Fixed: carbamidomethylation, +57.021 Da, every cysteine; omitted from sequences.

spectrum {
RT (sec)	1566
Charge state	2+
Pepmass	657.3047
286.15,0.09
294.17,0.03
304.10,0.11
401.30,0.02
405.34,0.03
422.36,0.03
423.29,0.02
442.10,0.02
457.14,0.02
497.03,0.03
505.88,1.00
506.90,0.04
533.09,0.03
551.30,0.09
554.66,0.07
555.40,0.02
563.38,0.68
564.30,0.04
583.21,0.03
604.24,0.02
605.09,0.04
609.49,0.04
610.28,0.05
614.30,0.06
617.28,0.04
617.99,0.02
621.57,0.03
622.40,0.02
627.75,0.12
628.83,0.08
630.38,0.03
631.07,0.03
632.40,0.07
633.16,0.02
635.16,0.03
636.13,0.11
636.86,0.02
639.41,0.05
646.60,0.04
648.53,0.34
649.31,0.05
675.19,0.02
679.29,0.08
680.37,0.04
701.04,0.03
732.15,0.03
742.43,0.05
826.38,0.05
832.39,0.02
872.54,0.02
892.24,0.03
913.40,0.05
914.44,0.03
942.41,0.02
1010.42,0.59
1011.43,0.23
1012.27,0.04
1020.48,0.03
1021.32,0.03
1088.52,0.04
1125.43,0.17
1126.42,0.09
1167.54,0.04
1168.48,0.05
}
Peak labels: 286.15 -> b3-18 | 294.17 -> y2 | 304.10 -> b3 | 422.36 -> y3 | 505.88 -> y8^2 | 551.30 -> y4 | 563.38 -> y9^2 | 617.28 -> b6-18 | 635.16 -> b6 | 648.53 -> prec-18^2 | 679.29 -> y5 | 680.37 -> y5 iso1 | 826.38 -> y6 | 892.24 -> b8 | 913.40 -> y7 | 914.44 -> y7 iso1 | 1010.42 -> y8 | 1011.43 -> y8 iso1 | 1020.48 -> b9 | 1125.43 -> y9 | 1126.42 -> y9 iso1 | 1167.54 -> b10
Leading candidate: STDPSFQEQFK, 99%
Elemental formula: C58H84N14O21; Share of listed intensity explained: 71%; Measured neutral mass: 1312.595 Da

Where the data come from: This sample is of Eubacterium limosum origin. Sample conditions: strain: ATCC 8486; genome: CP019962.1; material: cells; treatment: gamma-butyrobetaine as growth substrate; dose: 50 mM; medium: defined anaerobic low salt medium. Proteins were cut into peptides with trypsin. The instrument was Orbitrap Fusion. Fragments were measured at unit resolution, so match them within 0.5 m/z.